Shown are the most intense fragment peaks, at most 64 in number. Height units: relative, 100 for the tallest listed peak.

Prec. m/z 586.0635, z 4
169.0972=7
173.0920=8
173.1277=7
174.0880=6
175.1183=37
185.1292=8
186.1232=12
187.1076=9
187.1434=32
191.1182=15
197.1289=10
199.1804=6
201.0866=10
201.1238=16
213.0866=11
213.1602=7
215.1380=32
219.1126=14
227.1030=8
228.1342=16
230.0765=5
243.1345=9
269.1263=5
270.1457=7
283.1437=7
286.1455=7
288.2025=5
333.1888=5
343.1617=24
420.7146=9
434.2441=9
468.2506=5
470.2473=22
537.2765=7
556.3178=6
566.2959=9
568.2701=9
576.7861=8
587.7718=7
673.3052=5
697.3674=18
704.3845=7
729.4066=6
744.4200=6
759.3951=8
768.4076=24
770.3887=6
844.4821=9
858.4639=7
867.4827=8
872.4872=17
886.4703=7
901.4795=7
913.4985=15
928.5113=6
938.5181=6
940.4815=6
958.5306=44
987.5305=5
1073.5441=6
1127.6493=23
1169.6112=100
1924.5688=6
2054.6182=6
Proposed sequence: [Carbamidomethyl]-GVELVQLAHGNDLAVANIHASR (0.25); or GVE[Carbamidomethyl]LVQLAHGNDLAVANIHASR (0.05); or GVELVQLAH[Carbamidomethyl]GNDLAVANIHASR (0.05); or other (0.65)
Too few site-determining ions to place the modification firmly.
Explained peaks, assuming the first: y1 = 175.1183; a2 = 186.1232; y3 = 333.1888; b3 = 343.1617; y8^2 = 434.2441; y4 = 470.2473; y6 = 697.3674; y7 = 768.4076; y9 = 938.5181; b9-NH3 = 987.5305

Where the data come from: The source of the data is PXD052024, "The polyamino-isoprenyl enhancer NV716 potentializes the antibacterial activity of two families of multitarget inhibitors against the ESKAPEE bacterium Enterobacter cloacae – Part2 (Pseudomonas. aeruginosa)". Sample species: Pseudomonas aeruginosa BWHPSA046. Experimental condition: strain: PAO1; material: total cell lysate; extract: streptavidin enrichment of desthiobiotin-clicked proteins. The protease used was trypsin. Data were collected on Q Exactive Plus. Fragment peaks have been charge-reduced to 1+ wherever their charge could be determined.